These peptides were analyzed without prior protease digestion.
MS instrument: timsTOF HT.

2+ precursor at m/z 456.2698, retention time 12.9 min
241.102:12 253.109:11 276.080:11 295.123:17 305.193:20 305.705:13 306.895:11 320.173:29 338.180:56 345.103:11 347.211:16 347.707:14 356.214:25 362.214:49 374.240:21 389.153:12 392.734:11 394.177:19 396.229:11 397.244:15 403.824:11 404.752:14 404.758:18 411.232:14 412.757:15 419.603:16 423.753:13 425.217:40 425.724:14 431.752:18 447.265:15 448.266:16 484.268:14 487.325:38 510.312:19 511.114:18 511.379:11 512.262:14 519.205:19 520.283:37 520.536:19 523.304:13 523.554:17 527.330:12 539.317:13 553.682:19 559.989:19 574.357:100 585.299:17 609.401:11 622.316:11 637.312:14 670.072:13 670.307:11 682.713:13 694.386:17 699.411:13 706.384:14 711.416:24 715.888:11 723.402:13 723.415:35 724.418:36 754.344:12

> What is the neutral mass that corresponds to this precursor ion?
The expression (m/z − 1.00728) × 2 evaluates to 910.525 Da.

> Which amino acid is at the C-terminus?
Residue: glycine (G).

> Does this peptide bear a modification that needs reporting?
Nope.

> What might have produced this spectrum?
1. SLHSIGKIG 99%

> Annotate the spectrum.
{"574.357": "y6", "338.180": "b3", "362.214": "b7 2+", "425.217": "b4", "487.325": "y5", "520.283": "b5-H2O", "723.415": "b7", "320.173": "b3-H2O", "356.214": "y7 2+", "711.416": "y7", "374.240": "y4", "694.386": "y7-NH3", "347.211": "y7-H2O 2+", "412.757": "y8 2+", "447.265": "prec-H2O 2+", "706.384": "b7-NH3"}

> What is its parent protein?
Macrophage migration inhibitory factor (Mif, P34884), residues 61 to 69.

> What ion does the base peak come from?
mz=574.357; ion=y6; description=the last 6 residues (SIGKIG), charge 1+

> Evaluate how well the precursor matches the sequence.
Using the theoretical m/z of 456.2691, one obtains an error of +1.6 ppm.